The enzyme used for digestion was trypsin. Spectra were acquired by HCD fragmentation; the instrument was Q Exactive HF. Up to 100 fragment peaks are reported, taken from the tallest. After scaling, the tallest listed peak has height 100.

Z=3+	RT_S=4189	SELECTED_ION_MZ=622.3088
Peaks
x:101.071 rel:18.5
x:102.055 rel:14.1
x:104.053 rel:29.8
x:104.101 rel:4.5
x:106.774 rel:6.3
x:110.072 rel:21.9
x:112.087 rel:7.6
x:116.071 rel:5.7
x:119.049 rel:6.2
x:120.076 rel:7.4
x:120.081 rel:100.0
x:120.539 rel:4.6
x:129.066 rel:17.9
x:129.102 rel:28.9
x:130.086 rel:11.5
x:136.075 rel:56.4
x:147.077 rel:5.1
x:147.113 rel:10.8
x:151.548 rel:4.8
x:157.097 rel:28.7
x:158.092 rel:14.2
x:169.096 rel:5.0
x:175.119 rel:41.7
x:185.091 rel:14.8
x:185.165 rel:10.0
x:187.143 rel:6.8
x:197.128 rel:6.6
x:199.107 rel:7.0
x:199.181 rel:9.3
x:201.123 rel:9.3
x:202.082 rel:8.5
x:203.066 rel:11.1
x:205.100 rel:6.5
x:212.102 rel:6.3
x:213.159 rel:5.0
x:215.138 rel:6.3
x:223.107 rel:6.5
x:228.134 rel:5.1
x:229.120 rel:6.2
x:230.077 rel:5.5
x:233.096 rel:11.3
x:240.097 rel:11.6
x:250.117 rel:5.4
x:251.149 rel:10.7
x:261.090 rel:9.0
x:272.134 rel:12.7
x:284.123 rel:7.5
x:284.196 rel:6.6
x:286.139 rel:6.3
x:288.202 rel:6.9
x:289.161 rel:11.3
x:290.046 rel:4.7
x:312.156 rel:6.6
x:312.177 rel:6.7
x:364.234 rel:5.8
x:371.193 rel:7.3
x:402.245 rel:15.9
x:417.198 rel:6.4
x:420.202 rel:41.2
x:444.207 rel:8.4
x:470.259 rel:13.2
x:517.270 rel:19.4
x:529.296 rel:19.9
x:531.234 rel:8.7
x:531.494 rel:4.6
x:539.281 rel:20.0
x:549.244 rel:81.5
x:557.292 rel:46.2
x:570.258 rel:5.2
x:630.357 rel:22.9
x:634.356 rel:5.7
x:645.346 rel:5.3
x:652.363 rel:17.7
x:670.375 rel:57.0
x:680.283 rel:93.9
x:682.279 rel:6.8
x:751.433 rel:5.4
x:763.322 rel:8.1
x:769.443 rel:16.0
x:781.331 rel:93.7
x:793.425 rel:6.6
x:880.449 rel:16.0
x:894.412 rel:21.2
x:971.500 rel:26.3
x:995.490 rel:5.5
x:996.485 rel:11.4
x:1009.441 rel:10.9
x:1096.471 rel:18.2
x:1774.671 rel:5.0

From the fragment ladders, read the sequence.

From precursor m/z 622.3088 and charge 3+, the neutral mass comes to 1863.905 Da.

The y-ion series, read from the C-terminus, with a start of 19.018 (water plus a proton):
y1 175.119: +156.101 = R
y2 289.161: +114.042 = N
y3 420.202: +131.041 = M
y4 549.244: +129.042 = E
y5 680.283: +131.039 = M
y6 781.331: +101.048 = T
y7 894.412: +113.081 = L/I
y8 1009.441: +115.029 = D
y9 1096.471: +87.030 = S
Last y ion to whole peptide (MH+): 768.44 = a gap of unknown composition

b series, reading in from the N-terminus, initial value a proton (1.007):
b2 185.091: +184.084 = perhaps P + S (order unknown)
b3 286.139: +101.048 = T
b5 444.207: +158.068 = perhaps A + S, or G + T (order unknown)
b6 557.292: +113.085 = L/I
b7 670.375: +113.083 = L/I
b8 769.443: +99.068 = V
b10 971.500: +202.057 = perhaps D + S (order unknown)

These steps get as far as {184.084}T{158.068}LLVSDLTMEMNR, leaving the gaps open. Read L as L or I.

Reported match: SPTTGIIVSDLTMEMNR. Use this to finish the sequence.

SP accounts for the 184.084 gap (calc. 184.085).
TG accounts for the 158.068 gap (calc. 158.069).
Its calculated mass is 1863.907 Da, and the precursor gives 1863.905.

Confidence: 99%
Interpreted peaks: 175.119 -> y1 | 289.161 -> y2 | 420.202 -> y3 | 549.244 -> y4 | 680.283 -> y5 | 781.331 -> y6 | 894.412 -> y7 | 1009.441 -> y8 | 1096.471 -> y9 | 185.091 -> b2 | 286.139 -> b3 | 444.207 -> b5 | 557.292 -> b6 | 670.375 -> b7 | 769.443 -> b8 | 971.500 -> b10 | 158.092 -> y1-NH3 | 272.134 -> y2-NH3 | 531.234 -> y4-H2O | 763.322 -> y6-H2O | 539.281 -> b6-H2O | 652.363 -> b7-H2O | 751.433 -> b8-H2O | 157.097 -> a2 | 529.296 -> a6 | 185.165 -> internal IV-CO | 187.143 -> internal LT-CO | 197.128 -> internal LT-H2O | 199.107 -> internal PT | 201.123 -> internal DL-CO | 203.066 -> internal SD | 205.100 -> internal TM-CO | 213.159 -> internal IV | 215.138 -> internal LT | 229.120 -> internal DL | 233.096 -> internal TM | 261.090 -> internal ME | 284.196 -> internal GII | 417.198 -> internal SDLT | 470.259 -> internal PTTGI | 102.055 -> Imm-E | 104.053 -> Imm-M | 112.087 -> Imm-R-NH3